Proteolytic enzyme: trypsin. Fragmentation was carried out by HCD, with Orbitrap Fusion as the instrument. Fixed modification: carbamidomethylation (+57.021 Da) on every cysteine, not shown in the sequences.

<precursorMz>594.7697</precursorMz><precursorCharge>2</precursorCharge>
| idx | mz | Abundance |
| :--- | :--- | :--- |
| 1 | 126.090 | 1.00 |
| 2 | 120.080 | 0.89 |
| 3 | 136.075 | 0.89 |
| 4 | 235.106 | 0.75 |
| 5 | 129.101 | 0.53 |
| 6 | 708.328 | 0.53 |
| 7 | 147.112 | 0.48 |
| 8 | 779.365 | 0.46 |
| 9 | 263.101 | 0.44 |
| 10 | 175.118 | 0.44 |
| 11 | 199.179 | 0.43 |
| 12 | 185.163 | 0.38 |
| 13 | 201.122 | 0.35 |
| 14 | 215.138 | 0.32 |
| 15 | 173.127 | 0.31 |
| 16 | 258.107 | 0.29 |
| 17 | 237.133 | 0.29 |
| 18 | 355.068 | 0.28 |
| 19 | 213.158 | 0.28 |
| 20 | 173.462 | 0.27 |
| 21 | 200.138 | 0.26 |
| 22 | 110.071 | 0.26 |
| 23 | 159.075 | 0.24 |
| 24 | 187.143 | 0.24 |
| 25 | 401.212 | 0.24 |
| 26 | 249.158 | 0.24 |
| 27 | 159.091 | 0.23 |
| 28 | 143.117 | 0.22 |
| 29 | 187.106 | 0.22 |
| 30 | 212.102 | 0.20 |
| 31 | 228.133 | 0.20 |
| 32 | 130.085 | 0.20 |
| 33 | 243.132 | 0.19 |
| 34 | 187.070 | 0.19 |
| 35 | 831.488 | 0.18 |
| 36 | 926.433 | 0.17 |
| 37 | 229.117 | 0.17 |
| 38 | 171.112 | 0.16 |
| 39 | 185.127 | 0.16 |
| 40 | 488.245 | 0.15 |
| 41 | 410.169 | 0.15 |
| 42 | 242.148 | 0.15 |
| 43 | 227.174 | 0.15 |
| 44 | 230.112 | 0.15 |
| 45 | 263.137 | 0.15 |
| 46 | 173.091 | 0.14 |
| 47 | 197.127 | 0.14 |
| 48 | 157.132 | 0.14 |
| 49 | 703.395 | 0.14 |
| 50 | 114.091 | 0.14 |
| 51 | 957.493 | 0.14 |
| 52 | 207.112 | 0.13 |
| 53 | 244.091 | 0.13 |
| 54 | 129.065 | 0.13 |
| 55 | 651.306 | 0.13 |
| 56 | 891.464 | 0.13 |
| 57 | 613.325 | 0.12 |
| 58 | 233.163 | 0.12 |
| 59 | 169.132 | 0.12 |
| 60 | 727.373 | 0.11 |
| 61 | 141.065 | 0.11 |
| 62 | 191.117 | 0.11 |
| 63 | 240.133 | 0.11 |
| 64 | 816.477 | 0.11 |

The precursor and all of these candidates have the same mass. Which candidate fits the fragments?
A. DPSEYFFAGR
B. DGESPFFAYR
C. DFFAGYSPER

C; DFFAGYSPER. Looking at matched b and y ions, we get 1 for A, 1 for B and 9 for C.

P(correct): 99%
Identified fragments:
* 175.118 = y1+
* 401.212 = y3+
* 488.245 = y4+
* 651.306 = y5+
* 708.328 = y6+
* 779.365 = y7+
* 926.433 = y8+
* 263.101 = b2+
* 410.169 = b3+
* 235.106 = a2+
* 120.080 = immonium F
* 136.075 = immonium Y